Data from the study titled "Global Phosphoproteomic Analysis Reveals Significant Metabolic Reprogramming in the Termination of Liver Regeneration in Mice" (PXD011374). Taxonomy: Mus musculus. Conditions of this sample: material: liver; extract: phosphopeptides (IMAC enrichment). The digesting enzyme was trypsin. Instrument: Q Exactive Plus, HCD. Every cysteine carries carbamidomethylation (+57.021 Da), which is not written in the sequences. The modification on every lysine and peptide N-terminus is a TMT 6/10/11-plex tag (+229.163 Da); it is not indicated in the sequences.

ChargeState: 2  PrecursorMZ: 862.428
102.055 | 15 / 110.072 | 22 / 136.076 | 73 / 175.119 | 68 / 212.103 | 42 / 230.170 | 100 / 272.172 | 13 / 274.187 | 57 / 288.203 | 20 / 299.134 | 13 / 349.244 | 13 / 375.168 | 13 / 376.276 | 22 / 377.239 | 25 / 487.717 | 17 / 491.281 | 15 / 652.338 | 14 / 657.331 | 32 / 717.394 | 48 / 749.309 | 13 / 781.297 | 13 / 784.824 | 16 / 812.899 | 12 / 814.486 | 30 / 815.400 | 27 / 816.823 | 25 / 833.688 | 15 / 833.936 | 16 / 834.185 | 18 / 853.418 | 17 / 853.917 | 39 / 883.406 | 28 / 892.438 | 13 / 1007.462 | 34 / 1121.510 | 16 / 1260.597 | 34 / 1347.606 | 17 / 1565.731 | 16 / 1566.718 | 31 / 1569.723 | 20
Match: FNSANEDNVTQ[Deamidated]VR (very likely, 90%); else FNSANEDN[Deamidated]VTQVR (long shot, 5%)
Elemental formula: C69[13C]4H115N20[15N]O27
Matched intensity: 45%
Cleavages seen: 7 of 12
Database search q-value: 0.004
From protein: Catalase (Cat, P24270)
Observed mass: 1722.841 Da
Residues whose order the peaks leave open: S3-E6, V9-Q11
Fragment matches, taking the likeliest candidate: 102.055 immonium E, 175.119 y1, 230.170 intact tag, 274.187 y2, 349.244 a1, 377.239 b1, 491.281 b2, 717.394 y6, 853.418 precursor-H2O^2, 853.917 precursor-NH3^2, 892.438 b6, 1007.462 b7, 1121.510 b8, 1347.606 y12